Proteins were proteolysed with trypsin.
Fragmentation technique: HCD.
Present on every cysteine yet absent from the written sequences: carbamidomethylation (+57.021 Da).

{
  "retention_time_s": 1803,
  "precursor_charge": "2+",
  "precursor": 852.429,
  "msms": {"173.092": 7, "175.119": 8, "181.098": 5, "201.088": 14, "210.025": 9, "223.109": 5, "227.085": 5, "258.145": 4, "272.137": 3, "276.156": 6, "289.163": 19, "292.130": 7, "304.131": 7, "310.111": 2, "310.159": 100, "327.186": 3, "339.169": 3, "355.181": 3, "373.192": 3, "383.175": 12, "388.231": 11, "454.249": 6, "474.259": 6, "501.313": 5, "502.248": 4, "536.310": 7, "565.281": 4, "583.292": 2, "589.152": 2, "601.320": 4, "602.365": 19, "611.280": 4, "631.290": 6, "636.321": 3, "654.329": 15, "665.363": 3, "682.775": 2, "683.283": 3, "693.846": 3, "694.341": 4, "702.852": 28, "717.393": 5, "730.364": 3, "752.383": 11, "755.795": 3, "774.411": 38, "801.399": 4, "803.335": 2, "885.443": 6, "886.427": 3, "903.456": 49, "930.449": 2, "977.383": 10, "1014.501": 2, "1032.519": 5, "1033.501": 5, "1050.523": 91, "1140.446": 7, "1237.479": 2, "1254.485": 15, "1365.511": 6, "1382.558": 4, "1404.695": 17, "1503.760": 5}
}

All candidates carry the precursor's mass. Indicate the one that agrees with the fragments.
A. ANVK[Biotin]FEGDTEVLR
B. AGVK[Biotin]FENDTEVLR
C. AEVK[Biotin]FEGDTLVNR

Chosen: C (AEVK[Biotin]FEGDTLVNR).

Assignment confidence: 90%
Peak identities:
ion	m/z
y9	1050.523
y8	903.456
y7	774.411
y10^2	702.852
y5	602.365
y2	289.163
y10	1404.695
b4	654.329
b2	201.088
y3	388.231
y11^2	752.383
y1	175.119
a2	173.092
int. VK[Biotin]	454.249
int. K[Biotin]FE	631.290
y8-H2O	885.443
y6	717.393
y11	1503.760
y9-H2O	1032.519
y9-NH3	1033.501
y4	501.313
int. VK[Biotin]F	601.320
b5	801.399
int. K[Biotin]F	502.248
int. EVK[Biotin]-H2O	565.281
y10-NH3^2	694.341
b4-H2O	636.321
y10-H2O^2	693.846
int. EVK[Biotin]F	730.364
y8-NH3	886.427
y2-NH3	272.137
b6	930.449
int. EVK[Biotin]	583.292